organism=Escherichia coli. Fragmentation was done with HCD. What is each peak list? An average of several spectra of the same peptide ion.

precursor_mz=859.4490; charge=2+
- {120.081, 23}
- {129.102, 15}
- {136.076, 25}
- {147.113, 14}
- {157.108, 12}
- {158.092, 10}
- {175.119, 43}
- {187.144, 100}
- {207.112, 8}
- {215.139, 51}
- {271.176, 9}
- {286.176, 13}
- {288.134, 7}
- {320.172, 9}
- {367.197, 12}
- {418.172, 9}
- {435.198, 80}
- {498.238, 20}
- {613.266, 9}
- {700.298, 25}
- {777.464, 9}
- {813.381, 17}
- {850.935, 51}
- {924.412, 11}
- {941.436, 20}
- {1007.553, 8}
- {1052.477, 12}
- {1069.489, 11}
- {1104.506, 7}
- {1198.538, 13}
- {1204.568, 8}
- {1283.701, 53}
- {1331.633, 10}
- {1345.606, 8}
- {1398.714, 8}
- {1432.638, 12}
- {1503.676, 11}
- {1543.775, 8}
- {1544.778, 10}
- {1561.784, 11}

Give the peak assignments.
175.119 y1
777.464 y6
1007.553 y8
1283.701 y10
1398.714 y11
1561.784 y12
320.172 b2
435.198 b3
941.436 b7
1104.506 b8
1331.633 b10
1543.775 b12
157.108 y1-H2O
158.092 y1-NH3
271.176 y2-NH3
1544.778 y12-NH3
418.172 b3-NH3
924.412 b7-NH3
850.935 precursor-NH3²⁺
187.144 internal LT-CO
215.139 internal LT
136.076 immonium Y

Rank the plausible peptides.
#1 RYDYLTEYVQVLR	99%